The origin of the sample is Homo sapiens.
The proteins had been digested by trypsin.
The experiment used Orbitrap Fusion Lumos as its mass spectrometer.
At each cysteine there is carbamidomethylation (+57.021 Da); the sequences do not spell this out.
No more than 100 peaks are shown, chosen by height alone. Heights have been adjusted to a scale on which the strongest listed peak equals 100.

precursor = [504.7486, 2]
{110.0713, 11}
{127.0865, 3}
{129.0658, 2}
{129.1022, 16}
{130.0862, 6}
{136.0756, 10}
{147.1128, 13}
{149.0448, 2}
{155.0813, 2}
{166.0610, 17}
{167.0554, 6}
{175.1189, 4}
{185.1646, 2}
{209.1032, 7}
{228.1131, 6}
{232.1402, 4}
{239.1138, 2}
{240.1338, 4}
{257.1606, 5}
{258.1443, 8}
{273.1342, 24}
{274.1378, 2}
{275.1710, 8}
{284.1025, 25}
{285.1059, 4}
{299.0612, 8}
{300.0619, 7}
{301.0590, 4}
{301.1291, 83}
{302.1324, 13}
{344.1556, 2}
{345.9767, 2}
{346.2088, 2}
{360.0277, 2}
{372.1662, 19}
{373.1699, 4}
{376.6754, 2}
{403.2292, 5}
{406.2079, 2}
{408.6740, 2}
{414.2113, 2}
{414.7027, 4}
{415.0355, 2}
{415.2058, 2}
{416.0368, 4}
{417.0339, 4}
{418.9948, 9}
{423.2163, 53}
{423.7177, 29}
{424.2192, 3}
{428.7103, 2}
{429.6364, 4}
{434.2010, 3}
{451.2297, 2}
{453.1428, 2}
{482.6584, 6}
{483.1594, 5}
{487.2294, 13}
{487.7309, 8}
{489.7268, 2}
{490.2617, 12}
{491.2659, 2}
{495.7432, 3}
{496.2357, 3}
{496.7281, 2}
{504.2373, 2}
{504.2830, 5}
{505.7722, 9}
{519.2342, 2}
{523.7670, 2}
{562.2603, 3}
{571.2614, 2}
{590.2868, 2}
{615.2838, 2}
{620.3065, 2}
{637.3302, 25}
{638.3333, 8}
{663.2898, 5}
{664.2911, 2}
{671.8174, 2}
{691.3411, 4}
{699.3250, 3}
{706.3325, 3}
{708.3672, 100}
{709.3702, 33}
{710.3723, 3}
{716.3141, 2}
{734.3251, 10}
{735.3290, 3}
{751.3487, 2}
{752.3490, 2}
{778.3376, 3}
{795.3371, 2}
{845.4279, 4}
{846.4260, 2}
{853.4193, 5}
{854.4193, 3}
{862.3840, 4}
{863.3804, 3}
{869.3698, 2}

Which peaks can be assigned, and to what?
y1 +K (147.1128); y2 +Q (275.1710); y3 +A (346.2088); y4 +G (403.2292); y5 +S (490.2617); y6 +F (637.3302); y7 +A (708.3672); y8 +H (845.4279); y8^2 (423.2163); b2 +YH (301.1291); b3 +A (372.1662); b4 +F (519.2342); b6 +SG (663.2898); b7 +A (734.3251); b8 +Q (862.3840); y1-H2O (129.1022); y1-NH3 (130.0862); y2-H2O (257.1606); y2-NH3 (258.1443); y6-NH3 (620.3065); y7-NH3 (691.3411); y8-H2O^2 (414.2113); y8-NH3^2 (414.7027); b7-H2O (716.3141); a2 (273.1342); a7 (706.3325); p-H2O^2 (495.7432); p-NH3^2 (496.2357); internal GA (129.0658); internal HA (209.1032); internal SGAQ (344.1556); imm. H (110.0713); imm. Y (136.0756); a2 M+1 (274.1378); b2 M+1 (302.1324); b3 M+1 (373.1699); y8-NH3^2 M+1 (415.2058); y8^2 M+1 (423.7177); y8^2 M+2 (424.2192); y5 M+1 (491.2659); y6 M+1 (638.3333); b6 M+1 (664.2911); y7 M+1 (709.3702); y7 M+2 (710.3723); b7 M+1 (735.3290); y8 M+1 (846.4260); b8 M+1 (863.3804)

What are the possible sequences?
YHAFSGAQK - confident, 99%

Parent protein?
Alpha-actinin-1 (ACTN1, P12814), residues 246 to 254 (other genes whose proteins hold it: 1).

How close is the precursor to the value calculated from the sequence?
By calculation the m/z is 504.7485, which means an error of +0.2 ppm.

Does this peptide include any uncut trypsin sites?
Zero missed sites.